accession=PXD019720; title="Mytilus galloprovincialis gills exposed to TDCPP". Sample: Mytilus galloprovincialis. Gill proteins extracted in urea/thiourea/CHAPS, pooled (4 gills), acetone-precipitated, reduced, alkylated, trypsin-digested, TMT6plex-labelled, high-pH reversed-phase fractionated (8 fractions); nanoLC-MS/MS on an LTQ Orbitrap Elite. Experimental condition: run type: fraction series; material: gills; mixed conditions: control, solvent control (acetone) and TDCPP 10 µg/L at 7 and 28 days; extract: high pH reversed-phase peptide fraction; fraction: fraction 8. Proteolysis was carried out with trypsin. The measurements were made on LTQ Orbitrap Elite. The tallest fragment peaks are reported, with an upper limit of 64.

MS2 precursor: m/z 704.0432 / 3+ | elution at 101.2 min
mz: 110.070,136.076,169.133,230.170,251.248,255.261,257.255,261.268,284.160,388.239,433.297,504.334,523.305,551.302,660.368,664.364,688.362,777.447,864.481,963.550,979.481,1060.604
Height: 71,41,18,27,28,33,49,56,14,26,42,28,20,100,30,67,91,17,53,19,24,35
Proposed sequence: (+229.16)-ASYHYQAPVSLC(+57.02)AGK(+229.16) [99%]
Monoisotopic mass: 2109.1083 Da | Intensity explained: 79% | Cleavages seen: 11 of 14 | Protein match: Ig-like domain-containing protein (MGAL_10B019358, A0A8B6F7C7) | Residues: 7-21 | Taxon: Mytilus galloprovincialis | Precursor neutral mass: 2109.108 Da | Specificity: one end was not made by the enzyme
Peak assignments: y2+ at 433.297; y3+ at 504.334; y4+ at 664.364; y5+ at 777.447; y6+ at 864.481; y7+ at 963.550; y8+ at 1060.604; b2+ at 388.239; b3+ at 551.302; b4+ at 688.362; b6+ at 979.481; a3+ at 523.305; a4+ at 660.368; int PVS at 284.160; imm(H) at 110.070; imm(Y) at 136.076; cleaved tag at 230.170